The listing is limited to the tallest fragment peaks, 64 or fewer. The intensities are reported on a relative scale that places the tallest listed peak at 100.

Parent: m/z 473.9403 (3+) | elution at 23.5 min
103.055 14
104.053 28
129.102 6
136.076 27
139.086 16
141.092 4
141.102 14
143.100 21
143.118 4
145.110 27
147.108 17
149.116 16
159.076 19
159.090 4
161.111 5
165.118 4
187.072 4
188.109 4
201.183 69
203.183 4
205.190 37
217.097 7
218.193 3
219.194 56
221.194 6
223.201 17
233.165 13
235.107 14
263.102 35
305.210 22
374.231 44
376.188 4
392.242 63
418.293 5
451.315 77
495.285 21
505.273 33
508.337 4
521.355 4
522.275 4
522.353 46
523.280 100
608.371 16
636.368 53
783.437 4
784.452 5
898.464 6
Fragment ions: y1+ +K(itraq8) (451.315), y2+ +A (522.353), y4+ +FD (784.452), b1+ +(itraq8)-S (392.242), b2+ +M (523.280), b3+ +L (636.368), b4+ +F (783.437), b5+ +D (898.464), b2-H2O+ (505.273), a2+ (495.285), a3+ (608.371), int. DA-CO (159.076), int. DA (187.072), int. FD-CO (235.107), int. FD (263.102), int. LFD (376.188), M immonium (104.053), cleaved tag (305.210)
First choice: (itraq8)-SMLFDAK(itraq8)
Match probability: 0.99
Formula: C50[13C]14H106N14[15N]2O17S
Calculated monoisotopic mass: 1418.8053 Da
Precursor mass error: -4.4 ppm
Intensity explained: 55%
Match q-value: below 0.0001
Observed mass: 1418.799 Da

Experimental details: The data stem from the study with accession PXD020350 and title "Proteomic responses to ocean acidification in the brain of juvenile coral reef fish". Taxonomy: Acanthochromis polyacanthus. Recorded for this sample: material: whole brain; time: juvenile, 5 weeks old; extract: protein, tryptic peptides, SCX fractionated; mixed channels: control and elevated CO2 (short-term, long-term, inter-generational) for sensitive and tolerant parental phenotypes. Protease used: trypsin. Instrument used: Q Exactive HF.